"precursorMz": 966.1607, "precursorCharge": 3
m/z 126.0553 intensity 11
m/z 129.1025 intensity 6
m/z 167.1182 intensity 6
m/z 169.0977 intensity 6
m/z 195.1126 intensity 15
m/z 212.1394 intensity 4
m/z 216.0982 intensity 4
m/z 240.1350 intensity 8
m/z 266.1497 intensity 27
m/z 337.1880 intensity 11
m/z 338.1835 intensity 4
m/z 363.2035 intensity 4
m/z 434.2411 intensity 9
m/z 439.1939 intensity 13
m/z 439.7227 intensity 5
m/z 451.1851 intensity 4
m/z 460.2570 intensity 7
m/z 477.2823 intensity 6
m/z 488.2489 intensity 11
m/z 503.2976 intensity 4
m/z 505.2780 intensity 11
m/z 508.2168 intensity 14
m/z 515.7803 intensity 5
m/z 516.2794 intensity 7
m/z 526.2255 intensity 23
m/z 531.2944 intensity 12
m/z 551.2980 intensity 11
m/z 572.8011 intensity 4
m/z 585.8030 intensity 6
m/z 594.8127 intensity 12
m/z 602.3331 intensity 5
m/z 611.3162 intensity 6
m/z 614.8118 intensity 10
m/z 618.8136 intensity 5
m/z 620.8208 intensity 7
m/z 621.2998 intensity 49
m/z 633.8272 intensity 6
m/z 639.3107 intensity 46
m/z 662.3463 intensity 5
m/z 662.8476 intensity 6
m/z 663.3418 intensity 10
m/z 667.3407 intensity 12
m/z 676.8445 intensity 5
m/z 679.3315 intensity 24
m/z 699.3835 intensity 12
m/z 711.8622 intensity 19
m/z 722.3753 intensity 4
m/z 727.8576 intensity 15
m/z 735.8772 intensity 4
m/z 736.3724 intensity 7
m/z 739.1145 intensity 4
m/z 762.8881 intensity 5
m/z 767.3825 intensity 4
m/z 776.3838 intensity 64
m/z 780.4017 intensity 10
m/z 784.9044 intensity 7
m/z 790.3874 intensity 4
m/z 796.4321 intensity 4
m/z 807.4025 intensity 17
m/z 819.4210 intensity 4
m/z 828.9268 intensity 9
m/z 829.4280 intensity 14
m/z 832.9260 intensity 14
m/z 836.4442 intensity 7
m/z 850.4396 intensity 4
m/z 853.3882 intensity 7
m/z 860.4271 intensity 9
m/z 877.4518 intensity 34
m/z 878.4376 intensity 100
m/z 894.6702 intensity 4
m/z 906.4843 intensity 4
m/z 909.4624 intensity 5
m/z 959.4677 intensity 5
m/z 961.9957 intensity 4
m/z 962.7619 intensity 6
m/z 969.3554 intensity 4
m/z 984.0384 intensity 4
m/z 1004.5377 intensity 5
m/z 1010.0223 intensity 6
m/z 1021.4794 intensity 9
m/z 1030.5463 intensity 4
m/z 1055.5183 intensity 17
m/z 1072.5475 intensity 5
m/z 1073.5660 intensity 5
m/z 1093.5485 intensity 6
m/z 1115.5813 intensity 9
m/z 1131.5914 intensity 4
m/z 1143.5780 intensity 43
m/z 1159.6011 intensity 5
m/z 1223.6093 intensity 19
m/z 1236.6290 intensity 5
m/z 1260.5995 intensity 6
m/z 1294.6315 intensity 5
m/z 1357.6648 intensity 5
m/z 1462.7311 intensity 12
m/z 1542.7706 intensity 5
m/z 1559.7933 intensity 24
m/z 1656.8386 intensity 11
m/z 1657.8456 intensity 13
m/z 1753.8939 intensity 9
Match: DSVHSLPAAPPAPPPPAAPAPPHASYAEIA
Probability: 0.99
Alternatives: none
PTMs: none; Formula: C133H198N34O39; Precursor error: +1.6 ppm; Bonds covered: 13 of 29; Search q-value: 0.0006; Protein match: Uncharacterized protein LOC113496765 (LOC113496765, A0A7E5VU75); Species: Trichoplusia ni; Measured neutral mass: 2895.460 Da; Termini: one end was not made by the enzyme; Stretches of unproven order: D1-H4, P7-A8, P16-A18, P19-A20, P21-A30
Marked peaks: internal-PP-CO at 167.12, internal-PA at 169.10, internal-PP at 195.11, internal-PAA at 240.14, internal-APP at 266.15, internal-PAAP at 337.19, internal-HSL at 338.18, internal-PPAP at 363.20, internal-PAAPP at 434.24, b4 at 439.19, b9^2+ at 439.72, internal-SYAE at 451.19, internal-PPAPP at 460.26, b10^2+ at 488.25, internal-PAAPPA at 505.28, b5-H2O at 508.22, b5 at 526.23, internal-PPPPAA at 531.29, a6 at 611.32, b13^2+ at 620.82, b6-H2O at 621.30, b6 at 639.31, y16^2+ at 780.40, b8 at 807.40, y17^2+ at 828.93, y17^2+ M+1 at 829.43, a9 at 850.44, b9-H2O at 860.43, y18^2+ at 877.45, b9 at 878.44, y21^2+ at 1010.02, y10 at 1055.52, b11 at 1072.55, a12 at 1115.58, b12 at 1143.58, y12 at 1223.61, y15 at 1462.73, y16 at 1559.79, y17 at 1656.84, y17 M+1 at 1657.85, y18 at 1753.89

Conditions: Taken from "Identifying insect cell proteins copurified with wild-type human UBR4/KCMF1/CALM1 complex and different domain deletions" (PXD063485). Sample organism: Trichoplusia ni. Conditions of this sample: strain: High Five cells; material: purified recombinant human UBR4/KCMF1/CALM1 complex with copurified insect proteins; extract: HisTrap affinity and size-exclusion purification. Enzymatic digestion was performed using Asp-N. Mass spectrometer: Orbitrap Exploris 480. Fragmentation method: HCD.